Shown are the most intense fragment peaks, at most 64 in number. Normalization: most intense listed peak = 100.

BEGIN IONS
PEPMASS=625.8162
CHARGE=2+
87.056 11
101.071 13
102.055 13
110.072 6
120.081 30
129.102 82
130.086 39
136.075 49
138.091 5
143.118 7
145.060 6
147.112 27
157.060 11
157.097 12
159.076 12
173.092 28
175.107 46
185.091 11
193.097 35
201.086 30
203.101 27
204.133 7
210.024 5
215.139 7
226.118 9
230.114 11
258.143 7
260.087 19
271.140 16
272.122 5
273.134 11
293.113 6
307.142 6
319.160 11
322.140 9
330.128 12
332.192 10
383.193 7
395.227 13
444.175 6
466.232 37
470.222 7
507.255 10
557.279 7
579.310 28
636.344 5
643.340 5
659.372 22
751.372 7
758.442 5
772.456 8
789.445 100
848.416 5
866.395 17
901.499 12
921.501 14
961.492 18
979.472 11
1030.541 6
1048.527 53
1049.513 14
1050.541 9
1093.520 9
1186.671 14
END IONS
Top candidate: AEEYVS(+27.99)VLGQK, 85%
Theoretical neutral mass: 1249.6190 Da
Precursor mass error: -0.9 ppm
Cleavages seen: 6 of 10
Protein: DUF541 domain-containing protein (SAMN05444388_11433, A0A1M6XYU0)
Order taken from the database: A1-E2, S6-L8, G9-Q10
Ions assigned: 101.07 (imm. Q) | 102.06 (imm. E) | 129.10 (y1-H2O) | 130.09 (y1-NH3) | 136.08 (imm. Y) | 147.11 (y1) | 173.09 (a2) | 201.09 (b2) | 258.14 (y2-NH3) | 330.13 (b3) | 332.19 (y3) | 659.37 (y6) | 758.44 (y7) | 921.50 (y8) | 1050.54 (y9)

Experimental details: The sample derives from Flavobacterium johnsoniae. The enzyme used for digestion was trypsin. MS/MS acquired on Q Exactive Plus. These are deconvoluted peaks, so an ion of higher charge, the precursor included, can appear at its 1+ m/z.